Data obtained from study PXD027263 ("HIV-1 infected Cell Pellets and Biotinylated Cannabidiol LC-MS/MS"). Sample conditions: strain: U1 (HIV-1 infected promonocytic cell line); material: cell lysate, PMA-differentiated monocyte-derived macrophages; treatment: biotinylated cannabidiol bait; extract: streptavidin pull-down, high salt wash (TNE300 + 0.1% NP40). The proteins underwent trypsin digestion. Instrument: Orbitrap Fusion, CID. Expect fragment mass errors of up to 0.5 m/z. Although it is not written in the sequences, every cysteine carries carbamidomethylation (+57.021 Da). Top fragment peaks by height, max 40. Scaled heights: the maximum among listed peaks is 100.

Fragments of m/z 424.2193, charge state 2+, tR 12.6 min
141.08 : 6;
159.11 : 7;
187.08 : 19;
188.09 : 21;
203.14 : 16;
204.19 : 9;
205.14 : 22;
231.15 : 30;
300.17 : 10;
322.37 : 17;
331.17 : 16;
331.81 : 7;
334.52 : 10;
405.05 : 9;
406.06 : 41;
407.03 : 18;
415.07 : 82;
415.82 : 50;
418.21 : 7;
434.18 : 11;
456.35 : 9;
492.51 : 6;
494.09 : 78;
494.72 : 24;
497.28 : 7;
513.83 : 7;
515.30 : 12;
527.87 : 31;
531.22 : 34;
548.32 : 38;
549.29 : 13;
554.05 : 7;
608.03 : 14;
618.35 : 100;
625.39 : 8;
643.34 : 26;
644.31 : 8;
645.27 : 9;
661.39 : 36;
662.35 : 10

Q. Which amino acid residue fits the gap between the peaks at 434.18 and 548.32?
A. Spacing 114.14 -> asparagine (N), residue mass 114.04.

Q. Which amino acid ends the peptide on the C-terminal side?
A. Residue: tryptophan (W).

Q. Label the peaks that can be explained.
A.
415.07 → p-H2O^2
548.32 → y4
661.39 → y5
643.34 → b6
205.14 → y1
188.09 → y1-NH3
187.08 → b2
322.37 → b6^2 or y5-H2O^2
331.17 → y5^2
549.29 → y4+i
515.30 → b5
434.18 → y3
662.35 → y5+i
300.17 → b3
625.39 → b6-H2O
497.28 → b5-H2O

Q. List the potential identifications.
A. ADINTKW [98%]

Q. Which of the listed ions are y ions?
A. y1, y3, y4 and y5.

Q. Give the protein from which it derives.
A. Large ribosomal subunit protein eL14 (RPL14, P50914), residues 80 to 86.

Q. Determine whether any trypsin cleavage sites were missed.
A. It contains 1, located after K6.

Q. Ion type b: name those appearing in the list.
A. b2, b3, b5 and b6.